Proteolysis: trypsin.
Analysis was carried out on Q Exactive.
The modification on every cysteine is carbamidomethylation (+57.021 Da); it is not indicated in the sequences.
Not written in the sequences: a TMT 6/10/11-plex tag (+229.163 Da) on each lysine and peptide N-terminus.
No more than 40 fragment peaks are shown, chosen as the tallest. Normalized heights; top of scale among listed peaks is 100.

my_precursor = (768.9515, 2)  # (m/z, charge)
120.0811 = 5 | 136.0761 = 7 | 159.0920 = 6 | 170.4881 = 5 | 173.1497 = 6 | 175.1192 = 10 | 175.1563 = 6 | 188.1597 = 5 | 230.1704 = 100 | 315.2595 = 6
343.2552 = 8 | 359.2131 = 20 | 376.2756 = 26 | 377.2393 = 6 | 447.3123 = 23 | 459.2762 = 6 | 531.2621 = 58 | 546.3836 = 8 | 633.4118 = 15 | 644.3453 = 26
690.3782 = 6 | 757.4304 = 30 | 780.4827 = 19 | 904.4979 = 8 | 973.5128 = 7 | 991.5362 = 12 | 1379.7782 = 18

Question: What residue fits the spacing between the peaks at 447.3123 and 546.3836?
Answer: That is a gap of 99.0713, so it matches valine (V) (residue mass 99.0684).

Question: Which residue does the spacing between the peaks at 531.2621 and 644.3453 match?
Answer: The gap is 113.0832, which matches leucine or isoleucine (L/I), residue mass 113.0841.

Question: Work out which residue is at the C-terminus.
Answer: Lysine (K).

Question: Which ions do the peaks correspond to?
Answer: 376.2756 (y(1)), 447.3123 (y(2)), 546.3836 (y(3)), 633.4118 (y(4)), 780.4827 (y(5)), 359.2131 (b(1)), 531.2621 (b(3)), 644.3453 (b(4)), 757.4304 (b(5)), 904.4979 (b(6)), 991.5362 (b(7)), 973.5128 (b(7)-18), 120.0811 (immonium F), 230.1704 (intact tag)

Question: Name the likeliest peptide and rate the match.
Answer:
1. EGDLLFSVAK: 0.99

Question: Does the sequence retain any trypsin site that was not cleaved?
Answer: None present.

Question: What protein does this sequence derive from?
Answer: Eukaryotic translation initiation factor 3 subunit I (eif3i, Q7ZV55), residues 21 to 30.

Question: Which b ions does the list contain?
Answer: b1, b3, b4, b5, b6 and b7.

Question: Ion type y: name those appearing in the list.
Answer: y1, y2, y3, y4 and y5.